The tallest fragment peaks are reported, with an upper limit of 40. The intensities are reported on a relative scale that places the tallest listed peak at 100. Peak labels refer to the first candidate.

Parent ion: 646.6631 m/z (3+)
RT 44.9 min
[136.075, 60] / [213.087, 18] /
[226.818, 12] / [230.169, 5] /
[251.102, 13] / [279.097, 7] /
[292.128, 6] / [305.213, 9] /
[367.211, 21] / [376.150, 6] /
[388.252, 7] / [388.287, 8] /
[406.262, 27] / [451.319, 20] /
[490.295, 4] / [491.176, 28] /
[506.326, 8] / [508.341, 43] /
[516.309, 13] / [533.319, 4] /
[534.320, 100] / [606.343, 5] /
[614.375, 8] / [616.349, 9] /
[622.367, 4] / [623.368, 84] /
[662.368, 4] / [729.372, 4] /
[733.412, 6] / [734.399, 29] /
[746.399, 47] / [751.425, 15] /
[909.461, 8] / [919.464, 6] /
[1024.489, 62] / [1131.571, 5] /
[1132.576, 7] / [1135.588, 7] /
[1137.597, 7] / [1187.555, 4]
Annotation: b2+ 534.320; y3+ 623.368; b6+ 1024.489; Imm-Y 136.075; b4+ 746.399; y2+ 508.341; y4-NH3+ 734.399; internal-PDYD 491.176; b1+ 406.262; y4-H2O++ 367.211; y1+ 451.319; internal-PD 213.087; y4+ 751.425; internal-DY-CO 251.102; b2-H2O+ 516.309; intact tag 305.213; b5+ 909.461; a2+ 506.326; internal-DY 279.097; internal-YQ 292.128; internal-PDY 376.150; y4-H2O+ 733.412; y3-NH3+ 606.343; b7+ 1187.555; b4-NH3+ 729.372
Candidate: [+304.2071]-TQPDYDYQDGK[+304.2071]
How sure: 0.99
Chemical formula: C73[13C]14H130N16[15N]4O29
Precursor mass error: +0.6 ppm
Cleavages seen: 9 of 10
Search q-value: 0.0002

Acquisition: The proteins were cleaved with trypsin. Instrument for these spectra: Orbitrap Fusion Lumos.